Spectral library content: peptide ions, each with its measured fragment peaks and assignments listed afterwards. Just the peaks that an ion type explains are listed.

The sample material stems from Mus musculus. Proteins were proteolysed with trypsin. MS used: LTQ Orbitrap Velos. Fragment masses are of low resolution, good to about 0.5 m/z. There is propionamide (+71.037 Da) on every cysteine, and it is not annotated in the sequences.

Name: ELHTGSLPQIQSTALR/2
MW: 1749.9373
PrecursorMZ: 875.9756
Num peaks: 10
547.29 11 y5
625.35 23 b6
720.21 24 b7-18
738.28 33 b7
754.98 69 y14^2
866.80 34 precursor-18^2
1013.47 100 y9
1126.41 15 y10
1270.61 16 y12
1371.65 31 y13
ID confidence: very strong

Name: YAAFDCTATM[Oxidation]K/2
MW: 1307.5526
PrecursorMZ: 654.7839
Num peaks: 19
207.06 23 a2
235.11 48 b2
306.08 49 b3
395.11 41 y3
425.20 27 a4
466.10 25 y4
537.83 92 y9^2
568.14 36 b5
645.58 44 precursor-18^2
741.28 42 y6
742.25 32 b6
839.38 28 y7-17
856.25 100 y7
857.30 57 y7 isotope
1003.44 53 y8
1004.40 24 y8 isotope
1074.34 68 y9
1075.34 46 y9 isotope
1162.40 26 b10
ID confidence: very strong

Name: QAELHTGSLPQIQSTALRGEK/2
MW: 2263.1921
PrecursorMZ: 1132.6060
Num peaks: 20
663.16 11 b6-17
912.21 24 y17^2
919.52 12 b9-18
920.35 26 b9-17
937.58 30 b9
968.55 49 y18^2
989.54 21 y9
1024.13 13 y19-18^2
1033.36 21 y19^2
1059.81 84 b20^2 or y20-18^2
1068.60 35 y20^2
1102.58 18 y10
1123.79 87 precursor-18^2
1327.63 100 y12
1328.66 47 y12 isotope
1440.68 13 y13
1584.86 32 y15
1585.76 14 y15 isotope
1685.76 22 y16
1686.82 20 y16 isotope
ID confidence: very strong

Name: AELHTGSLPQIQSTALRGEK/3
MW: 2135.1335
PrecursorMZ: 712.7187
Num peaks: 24
423.33 6 a4
451.30 13 b4
552.01 18 y10^2
574.28 9 b11^2
585.37 9 y5-17
602.51 67 y5
608.58 37 y17^3
609.20 11 b6
646.23 53 y18^3
664.49 38 y12^2
706.85 13 precursor-18^3
764.47 9 y14^2
774.36 7 y7
791.39 6 b8-18
792.74 47 y15^2
809.50 13 b8
810.42 6 b8 isotope
834.67 8 y16-18^2
843.64 100 y16^2
861.38 14 y8
912.18 31 y17^2
968.95 14 y18^2
989.40 11 y9
1034.48 6 b10
ID confidence: very strong